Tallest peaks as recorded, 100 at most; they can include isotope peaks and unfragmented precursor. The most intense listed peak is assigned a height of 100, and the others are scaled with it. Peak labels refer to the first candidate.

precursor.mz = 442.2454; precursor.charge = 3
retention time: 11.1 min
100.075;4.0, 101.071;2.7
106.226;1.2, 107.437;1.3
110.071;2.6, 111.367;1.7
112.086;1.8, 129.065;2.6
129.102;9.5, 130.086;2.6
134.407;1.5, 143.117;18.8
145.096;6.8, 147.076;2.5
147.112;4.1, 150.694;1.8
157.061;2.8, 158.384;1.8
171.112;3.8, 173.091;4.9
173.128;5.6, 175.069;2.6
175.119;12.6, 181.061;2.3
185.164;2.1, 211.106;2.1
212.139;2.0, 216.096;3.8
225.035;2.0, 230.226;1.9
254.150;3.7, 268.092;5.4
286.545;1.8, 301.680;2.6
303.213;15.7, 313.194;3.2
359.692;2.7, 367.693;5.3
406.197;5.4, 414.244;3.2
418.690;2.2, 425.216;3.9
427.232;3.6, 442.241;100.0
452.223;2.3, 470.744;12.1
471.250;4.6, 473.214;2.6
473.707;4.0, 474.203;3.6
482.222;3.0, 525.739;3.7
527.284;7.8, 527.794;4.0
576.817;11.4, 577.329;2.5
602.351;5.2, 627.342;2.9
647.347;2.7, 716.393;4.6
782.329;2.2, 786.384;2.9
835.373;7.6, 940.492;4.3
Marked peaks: 442.241 -> precursor(3+) | 470.744 -> y8(2+) | 576.817 -> y10(2+) | 129.102 -> y1-H2O | 527.284 -> y9(2+) | 145.096 -> a2 | 602.351 -> y5 | 173.091 -> b2 | 716.393 -> y6 | 471.250 -> y8(2+)+i | 940.492 -> y8 | 147.112 -> y1 | 254.150 -> b3-H2O | 427.232 -> y7(2+) | 627.342 -> y11(2+) | 130.086 -> y1-NH3 | 110.071 -> H immonium | 301.680 -> y5(2+) | 452.223 -> internal-ISHN
Match: ATVISHNPETKK
Certainty: 99%
Elemental formula: C57H97N17O19
Mass error: -0.2 ppm
Protein: Large ribosomal subunit protein uL2 (RPL8, P62917)
Residues: 134-145
Measured neutral mass: 1323.714 Da
Peptide ends: one end was not made by the enzyme
Residues the ladder does not order: P8-K11

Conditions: The analysed material came from Homo sapiens. Protein cleavage by trypsin. Acquisition instrument: Orbitrap Fusion Lumos.